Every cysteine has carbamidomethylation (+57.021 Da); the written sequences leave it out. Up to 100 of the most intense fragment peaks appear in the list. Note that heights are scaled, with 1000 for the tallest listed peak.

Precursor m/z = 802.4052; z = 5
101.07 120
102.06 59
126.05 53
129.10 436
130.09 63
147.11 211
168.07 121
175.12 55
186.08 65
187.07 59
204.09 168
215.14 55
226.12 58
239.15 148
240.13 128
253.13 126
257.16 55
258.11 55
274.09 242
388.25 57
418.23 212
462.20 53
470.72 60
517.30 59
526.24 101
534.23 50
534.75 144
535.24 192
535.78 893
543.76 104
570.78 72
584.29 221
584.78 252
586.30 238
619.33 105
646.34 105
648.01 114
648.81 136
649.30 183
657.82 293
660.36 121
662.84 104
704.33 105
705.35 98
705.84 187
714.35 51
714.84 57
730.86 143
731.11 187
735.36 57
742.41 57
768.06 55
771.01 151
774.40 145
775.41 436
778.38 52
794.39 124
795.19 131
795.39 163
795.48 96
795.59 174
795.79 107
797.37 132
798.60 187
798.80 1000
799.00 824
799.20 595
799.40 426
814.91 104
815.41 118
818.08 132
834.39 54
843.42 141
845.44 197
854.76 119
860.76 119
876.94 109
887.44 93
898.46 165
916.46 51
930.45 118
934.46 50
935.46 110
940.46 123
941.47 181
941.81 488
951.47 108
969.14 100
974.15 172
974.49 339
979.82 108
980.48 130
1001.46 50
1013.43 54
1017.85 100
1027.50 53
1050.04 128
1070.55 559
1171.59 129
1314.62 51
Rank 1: QKEKEDAQEVELQEGKVHSESDKAITPQAQEELQK with an M+1 precursor (90%)
Chemical formula: C168H276N48O65
Intensity explained: 68%
Source protein: A-kinase anchor protein 12 (AKAP12, Q02952)
Location: 1735-1769
Precursor neutral mass: 4006.990 Da (M+1 peak)
Order taken from the database: Q1-K2, E3-E9, E14-K16, V17-H18, S19-D22, K23-I25, P27-Q28, L33-Q34
Explained peaks: 147.11 is y1; 388.25 is y3; 517.30 is y4; 646.34 is y5; 774.40 is y6; 845.44 is y7; 1070.55 is y9; 535.78 is y9++; 1171.59 is y10; 586.30 is y10++; 742.41 is y13++; 951.47 is y17++; 818.08 is y22+++; 860.76 is y23+++; 898.46 is y24+++; 941.47 is y25+++; 974.49 is y26+++; 257.16 is b2; 543.76 is b9++; 1314.62 is b11; 657.82 is b11++; 714.35 is b12++; 778.38 is b13++; 935.46 is b16++; 979.82 is b26+++; 129.10 is y1-H2O; 130.09 is y1-NH3; 239.15 is b2-H2O; 240.13 is b2-NH3; 470.72 is b8-NH3++; 534.75 is b9-H2O++; 535.24 is b9-NH3++; 584.29 is b10-H2O++; 584.78 is b10-NH3++; 648.81 is b11-H2O++; 649.30 is b11-NH3++; 705.35 is b12-H2O++; 705.84 is b12-NH3++; 834.39 is b14-NH3++; 101.07 is a1; 798.60 is precursor-H2O^5; 798.80 is precursor-NH3^5; 187.07 is int. DA; 215.14 is int. IT; 226.12 is int. PQ; 258.11 is int. QE; 102.06 is imm(E); 775.41 is y6 isotope; 799.00 is precursor-NH3^5 isotope; 799.20 is precursor-NH3^5 2nd isotope; 799.40 is precursor-NH3^5 3rd isotope; 941.81 is y25+++ isotope

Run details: Source organism: Homo sapiens. The sample: method: strong cation exchange fractionation; extract: strong cation exchange peptide fraction; fraction: SCX fraction 5. Proteolysis: trypsin. Fragmented using HCD.